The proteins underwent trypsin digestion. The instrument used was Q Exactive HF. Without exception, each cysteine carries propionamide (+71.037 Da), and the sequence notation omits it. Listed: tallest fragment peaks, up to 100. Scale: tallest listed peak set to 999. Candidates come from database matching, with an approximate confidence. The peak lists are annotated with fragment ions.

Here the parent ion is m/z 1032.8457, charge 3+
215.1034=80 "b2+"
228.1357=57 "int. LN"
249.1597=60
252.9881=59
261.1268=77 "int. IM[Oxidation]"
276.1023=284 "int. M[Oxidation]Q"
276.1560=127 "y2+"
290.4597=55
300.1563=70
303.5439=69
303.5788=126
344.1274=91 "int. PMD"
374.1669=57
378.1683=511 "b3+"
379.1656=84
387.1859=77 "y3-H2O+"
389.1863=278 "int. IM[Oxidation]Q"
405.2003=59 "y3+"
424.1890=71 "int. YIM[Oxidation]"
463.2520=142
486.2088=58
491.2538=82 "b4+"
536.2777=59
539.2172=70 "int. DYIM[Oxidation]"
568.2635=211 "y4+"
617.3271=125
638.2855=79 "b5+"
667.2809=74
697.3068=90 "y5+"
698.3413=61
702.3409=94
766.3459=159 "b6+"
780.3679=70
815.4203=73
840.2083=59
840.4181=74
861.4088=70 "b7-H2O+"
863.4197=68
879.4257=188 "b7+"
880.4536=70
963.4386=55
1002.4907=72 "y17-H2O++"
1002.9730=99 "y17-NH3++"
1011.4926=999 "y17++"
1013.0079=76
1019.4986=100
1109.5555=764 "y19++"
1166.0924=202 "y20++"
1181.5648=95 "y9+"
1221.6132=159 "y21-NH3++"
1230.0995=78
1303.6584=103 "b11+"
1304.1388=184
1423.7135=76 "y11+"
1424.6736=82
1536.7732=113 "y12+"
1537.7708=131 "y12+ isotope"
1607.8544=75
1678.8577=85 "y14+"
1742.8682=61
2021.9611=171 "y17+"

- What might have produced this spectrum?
  VDYIM[Oxidation]QLPVPMDAALNKEELLEYEEK
Estimated probability: 99%
Next best: none

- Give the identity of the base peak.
  m/z 1011.4926 is labelled y17++, which refers to the last 17 residues (PMDAALNKEELLEYEEK), charge 2+.

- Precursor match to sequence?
  The calculated m/z equals 1032.8434; accordingly, the error equals +2.3 ppm.